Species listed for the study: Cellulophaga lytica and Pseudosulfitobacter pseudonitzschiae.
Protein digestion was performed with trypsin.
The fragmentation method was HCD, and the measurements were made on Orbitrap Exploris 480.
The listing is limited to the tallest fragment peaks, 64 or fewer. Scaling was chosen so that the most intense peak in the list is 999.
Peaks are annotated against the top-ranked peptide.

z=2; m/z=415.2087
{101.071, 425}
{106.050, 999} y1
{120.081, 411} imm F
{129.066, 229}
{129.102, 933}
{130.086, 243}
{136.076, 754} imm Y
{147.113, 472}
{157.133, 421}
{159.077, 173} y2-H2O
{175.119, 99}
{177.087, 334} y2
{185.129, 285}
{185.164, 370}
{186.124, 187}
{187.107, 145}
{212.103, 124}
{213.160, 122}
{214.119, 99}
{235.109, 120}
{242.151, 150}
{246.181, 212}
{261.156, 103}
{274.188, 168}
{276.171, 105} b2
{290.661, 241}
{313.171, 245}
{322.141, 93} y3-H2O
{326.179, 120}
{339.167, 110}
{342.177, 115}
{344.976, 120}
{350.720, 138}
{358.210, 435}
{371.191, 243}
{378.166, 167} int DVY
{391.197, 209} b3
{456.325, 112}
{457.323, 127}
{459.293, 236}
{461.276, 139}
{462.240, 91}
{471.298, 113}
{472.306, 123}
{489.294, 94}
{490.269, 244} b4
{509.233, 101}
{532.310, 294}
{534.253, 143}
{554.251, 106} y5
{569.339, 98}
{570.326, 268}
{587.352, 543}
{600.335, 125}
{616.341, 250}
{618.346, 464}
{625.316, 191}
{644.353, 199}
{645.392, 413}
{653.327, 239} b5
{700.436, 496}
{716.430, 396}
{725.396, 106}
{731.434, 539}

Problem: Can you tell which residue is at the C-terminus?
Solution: Serine, symbol S.

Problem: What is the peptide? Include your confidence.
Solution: FKDVYAS (highly likely, 95%)

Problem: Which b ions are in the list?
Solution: b2, b3, b4 and b5.

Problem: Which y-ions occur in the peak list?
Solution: y1, y2 and y5.